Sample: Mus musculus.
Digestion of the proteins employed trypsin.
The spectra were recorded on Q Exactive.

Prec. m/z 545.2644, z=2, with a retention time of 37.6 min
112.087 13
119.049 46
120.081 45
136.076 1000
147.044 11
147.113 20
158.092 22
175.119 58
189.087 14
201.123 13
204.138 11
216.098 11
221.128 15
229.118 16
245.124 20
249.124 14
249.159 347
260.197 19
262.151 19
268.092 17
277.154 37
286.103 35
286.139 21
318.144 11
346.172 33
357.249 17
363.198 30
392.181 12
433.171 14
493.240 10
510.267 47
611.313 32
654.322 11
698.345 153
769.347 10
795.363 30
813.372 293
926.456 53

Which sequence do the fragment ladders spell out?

The precursor appears at m/z 545.2644 with charge 2+; its neutral mass is 1088.514 Da.

Stepping through the y ions from the C-terminus, beginning from water plus a proton (19.018):
y1 175.119: +156.101 = R
y2 262.151: +87.032 = S
y3 363.198: +101.047 = T
y4 510.267: +147.069 = F
y5 611.313: +101.046 = T
y6 698.345: +87.032 = S
y7 813.372: +115.027 = D
y8 926.456: +113.084 = L/I
Difference between MH+ and the last y ion: 163.07 = Y

b series, read from the N-terminus, starting from a proton (1.007):
b2 277.154: +276.147 = a gap that may be L/I + Y (this step gives no order)
b3 392.181: +115.027 = D

The peptide comes out as YLDSTFTSR, calculated mass 1088.514 Da. Caveat: nothing in these steps tells L from I.

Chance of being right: 99%
Interpreted peaks: 112.087 (R-NH3 immonium), 120.081 (F immonium), 136.076 (Y immonium), 158.092 (y1-NH3), 175.119 (y1), 189.087 (internal ST), 201.123 (internal LD-CO), 221.128 (internal TF-CO), 229.118 (internal LD), 245.124 (y2-NH3), 249.124 (internal TF), 249.159 (a2), 262.151 (y2), 277.154 (b2), 346.172 (y3-NH3), 363.198 (y3), 392.181 (b3), 493.240 (y4-NH3), 510.267 (y4), 611.313 (y5), 698.345 (y6), 795.363 (y7-H2O), 813.372 (y7), 926.456 (y8)